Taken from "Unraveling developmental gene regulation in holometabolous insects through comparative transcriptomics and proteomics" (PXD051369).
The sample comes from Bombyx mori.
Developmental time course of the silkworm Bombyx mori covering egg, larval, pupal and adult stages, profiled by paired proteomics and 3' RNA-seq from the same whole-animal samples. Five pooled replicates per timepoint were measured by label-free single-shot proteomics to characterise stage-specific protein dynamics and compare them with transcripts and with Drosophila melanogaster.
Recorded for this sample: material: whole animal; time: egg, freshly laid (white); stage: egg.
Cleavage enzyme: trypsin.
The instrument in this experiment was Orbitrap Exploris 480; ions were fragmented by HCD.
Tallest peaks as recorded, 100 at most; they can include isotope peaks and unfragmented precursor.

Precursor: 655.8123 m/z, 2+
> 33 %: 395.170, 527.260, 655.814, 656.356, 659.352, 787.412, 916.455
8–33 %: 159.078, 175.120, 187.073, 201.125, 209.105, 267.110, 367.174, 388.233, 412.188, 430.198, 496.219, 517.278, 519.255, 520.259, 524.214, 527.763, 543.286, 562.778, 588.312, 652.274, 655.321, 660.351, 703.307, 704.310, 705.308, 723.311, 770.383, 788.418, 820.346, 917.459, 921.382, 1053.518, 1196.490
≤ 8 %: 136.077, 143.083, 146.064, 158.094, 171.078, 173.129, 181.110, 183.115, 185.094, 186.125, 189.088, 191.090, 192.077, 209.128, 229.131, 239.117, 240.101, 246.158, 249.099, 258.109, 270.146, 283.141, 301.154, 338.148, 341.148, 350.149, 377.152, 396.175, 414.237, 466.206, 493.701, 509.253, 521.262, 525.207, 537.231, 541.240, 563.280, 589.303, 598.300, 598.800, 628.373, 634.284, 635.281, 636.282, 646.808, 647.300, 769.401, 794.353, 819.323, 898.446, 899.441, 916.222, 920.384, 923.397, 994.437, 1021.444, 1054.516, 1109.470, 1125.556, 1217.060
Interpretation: DAAHEQAAEAAAR [secure, 99%]
Molecular formula: C52H83N19O21 | Monoisotopic mass: 1309.6011 Da | Bond coverage: 12 of 12 | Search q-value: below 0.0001 | Measured neutral mass: 1309.610 Da
Ions assigned:
internal AA 143.083
y1-NH3 158.094
a2 159.078
y1 175.120
internal AH-CO 181.110
b2 187.073
internal AH 209.105
y2-NH3 229.131
internal HE-CO 239.117
b3-H2O 240.101
y2 246.158
internal HE-H2O 249.099
b3 258.109
internal HE 267.110
internal AHE 338.148
a4 367.174
y4 388.233
b4 395.170
b4 M+1 396.175
internal AHEQ 466.206
a5 496.219
y5 517.278
b5 524.214
y10^2 527.260
y10^2 M+1 527.763
y11^2 562.778
y11^2 M+1 563.280
y6 588.312
y12^2 598.300
y12^2 M+1 598.800
precursor-H2O^2 646.808
precursor-NH3^2 647.300
b6 652.274
precursor^2 655.814
y7 659.352
y7 M+1 660.351
b7-H2O 705.308
b7 723.311
y8-H2O 769.401
y8-NH3 770.383
y8 787.412
y8 M+1 788.418
b8 794.353
y9-H2O 898.446
y9 916.455
y9 M+1 917.459
b9 923.397
b10 994.437
y10 1053.518
y10 M+1 1054.516